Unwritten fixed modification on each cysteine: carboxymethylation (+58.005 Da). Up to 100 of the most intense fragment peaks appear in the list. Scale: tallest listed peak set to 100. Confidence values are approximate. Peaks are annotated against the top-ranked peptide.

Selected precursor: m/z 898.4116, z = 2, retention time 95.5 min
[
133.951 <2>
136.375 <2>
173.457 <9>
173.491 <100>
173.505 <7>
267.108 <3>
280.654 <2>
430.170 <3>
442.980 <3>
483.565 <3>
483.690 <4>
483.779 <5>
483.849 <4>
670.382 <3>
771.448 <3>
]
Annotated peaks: 267.108 (b2 +EH), 430.170 (b3 +Y)
Potential peptides:
#1 EHYSSLCSLSDQLAGK, probability 0.60
#2 something else, probability 0.40

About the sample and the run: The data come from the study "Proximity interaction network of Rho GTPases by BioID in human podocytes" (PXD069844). The sample material stems from Homo sapiens. Sample details: material: immortalized podocytes, streptavidin pulldown. Digestion enzyme: trypsin. Which instrument? Orbitrap Fusion.